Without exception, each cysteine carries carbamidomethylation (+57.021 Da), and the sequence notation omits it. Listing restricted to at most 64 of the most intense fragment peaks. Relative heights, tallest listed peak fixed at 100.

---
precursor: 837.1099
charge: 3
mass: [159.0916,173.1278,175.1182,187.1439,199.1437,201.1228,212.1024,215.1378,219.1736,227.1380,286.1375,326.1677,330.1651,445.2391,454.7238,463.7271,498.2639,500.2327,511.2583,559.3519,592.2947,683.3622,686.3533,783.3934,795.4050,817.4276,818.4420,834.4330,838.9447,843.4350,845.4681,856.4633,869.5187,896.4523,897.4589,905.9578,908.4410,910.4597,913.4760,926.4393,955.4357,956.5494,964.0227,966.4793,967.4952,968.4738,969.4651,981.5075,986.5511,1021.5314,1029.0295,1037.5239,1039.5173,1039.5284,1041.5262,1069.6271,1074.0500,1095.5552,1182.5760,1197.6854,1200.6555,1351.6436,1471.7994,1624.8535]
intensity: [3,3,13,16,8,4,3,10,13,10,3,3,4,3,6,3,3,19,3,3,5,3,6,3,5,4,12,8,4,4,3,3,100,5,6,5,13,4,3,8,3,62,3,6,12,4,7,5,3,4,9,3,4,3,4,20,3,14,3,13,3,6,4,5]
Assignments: 869.5187 y9; 956.5494 y10; 1069.6271 y11; 500.2327 b5; 187.1439 internal-TL-CO; 908.4410 b9-H2O; 1197.6854 y13; 175.1182 y1; 215.1378 internal-TL; 227.1380 b2; 199.1437 a2; 926.4393 b9; 1351.6436 b14-H2O; 201.1228 internal-LS; 330.1651 internal-LDT; 1021.5314 b10-H2O; 1039.5284 b10; 212.1024 internal-PGG; 173.1278 internal-LS-CO; 326.1677 internal-DPL; 559.3519 y5
Shortlist:
  [Delta:H(2)C(2)]-VTASDPLDTLGSEGALSPGGVASLLR - 35%

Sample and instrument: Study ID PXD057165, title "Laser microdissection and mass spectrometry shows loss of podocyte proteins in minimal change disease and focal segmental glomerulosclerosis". Species of origin: Homo sapiens. Recorded for this sample: material: kidney glomeruli (laser-microdissected, FFPE biopsy); clinical group: membranous nephropathy. Enzymatic digestion was performed using trypsin. Acquisition was done on Q Exactive.